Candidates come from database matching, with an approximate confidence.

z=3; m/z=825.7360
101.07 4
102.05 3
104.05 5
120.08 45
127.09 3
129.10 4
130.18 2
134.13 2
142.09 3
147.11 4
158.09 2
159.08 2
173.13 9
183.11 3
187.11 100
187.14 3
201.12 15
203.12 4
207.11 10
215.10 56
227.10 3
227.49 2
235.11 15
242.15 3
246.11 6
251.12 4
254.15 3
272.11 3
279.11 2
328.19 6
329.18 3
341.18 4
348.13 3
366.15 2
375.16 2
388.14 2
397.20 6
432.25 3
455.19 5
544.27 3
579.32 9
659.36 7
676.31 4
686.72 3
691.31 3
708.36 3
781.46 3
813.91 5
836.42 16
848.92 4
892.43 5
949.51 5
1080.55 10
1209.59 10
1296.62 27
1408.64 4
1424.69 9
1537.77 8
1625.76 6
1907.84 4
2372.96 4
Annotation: 101.07 = Q immonium, 102.05 = E immonium, 104.05 = M immonium, 120.08 = F immonium, 129.10 = y1-H2O, 147.11 = y1, 159.08 = int(SA), 173.13 = int(LS-CO), 183.11 = int(LS-H2O), 187.11 = a2, 201.12 = int(LS), 207.11 = int(SF-CO), 215.10 = b2, 235.11 = int(SF), 242.15 = int(LQ), 246.11 = int(SAS), 251.12 = int(FM-CO), 279.11 = int(FM), 328.19 = b3, 329.18 = int(SLQ), 348.13 = int(SFM-H2O), 366.15 = int(SFM), 397.20 = b4-H2O, 432.25 = y3, 544.27 = b5-H2O, 579.32 = y4, 708.36 = y5, 836.42 = y6, 949.51 = y7, 1080.55 = y8, 1209.59 = y9, 1296.62 = y10, 1424.69 = y11, 1537.77 = y12
First choice: DVLSFMSASLQSEMLQEFREK, very strong, 99%
Modifications: none; Bond coverage: 13 of 20; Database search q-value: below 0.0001; Precursor neutral mass: 2474.186 Da; Order taken from the database: D1-V2, S4-S9, R19-E20

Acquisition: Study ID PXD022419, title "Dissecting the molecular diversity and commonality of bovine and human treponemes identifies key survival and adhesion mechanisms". Recorded for this sample: material: cell pellet. Protein digestion was performed with trypsin. Spectrometer: Q Exactive.